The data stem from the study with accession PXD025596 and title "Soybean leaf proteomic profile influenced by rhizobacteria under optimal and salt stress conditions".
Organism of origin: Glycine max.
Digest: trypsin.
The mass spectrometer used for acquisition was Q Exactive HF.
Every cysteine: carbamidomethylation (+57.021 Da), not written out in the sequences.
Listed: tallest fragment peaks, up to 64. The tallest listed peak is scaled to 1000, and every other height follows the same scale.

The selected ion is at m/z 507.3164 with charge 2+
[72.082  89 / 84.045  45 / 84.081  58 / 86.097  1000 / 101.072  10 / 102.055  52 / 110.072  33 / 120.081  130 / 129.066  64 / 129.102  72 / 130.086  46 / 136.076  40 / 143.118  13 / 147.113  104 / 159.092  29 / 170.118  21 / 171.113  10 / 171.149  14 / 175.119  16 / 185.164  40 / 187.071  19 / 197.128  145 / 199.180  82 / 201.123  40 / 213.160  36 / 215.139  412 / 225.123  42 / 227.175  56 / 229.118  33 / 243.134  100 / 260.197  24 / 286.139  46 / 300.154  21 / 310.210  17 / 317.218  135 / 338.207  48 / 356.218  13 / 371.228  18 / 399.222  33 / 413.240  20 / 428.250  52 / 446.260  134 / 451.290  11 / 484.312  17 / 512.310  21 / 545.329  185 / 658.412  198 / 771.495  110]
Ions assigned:
147.113 → y1 +K
260.197 → y2 +L
317.218 → y3 +G
446.260 → y4 +E
545.329 → y5 +V
658.412 → y6 +L
771.495 → y7 +I
243.134 → b2 +EI
356.218 → b3 +I
129.102 → y1-H2O
130.086 → y1-NH3
428.250 → y4-H2O
225.123 → b2-H2O
338.207 → b3-H2O
451.290 → b4-H2O
102.055 → a1
215.139 → a2
143.118 → internal GL-CO
171.113 → internal GL
185.164 → internal LV-CO
187.071 → internal EG
199.180 → internal II-CO
201.123 → internal VE-CO
213.160 → internal LV
227.175 → internal II
229.118 → internal VE
286.139 → internal VEG
300.154 → internal EGL
399.222 → internal LVEG
72.082 → immonium V
84.045 → immonium E-H2O
84.081 → immonium K-NH3
86.097 → immonium L/I
Rank 1: EIILVEGLK
Match probability: 0.99
Bonds covered: 7 of 8
Order taken from the database: E1-I2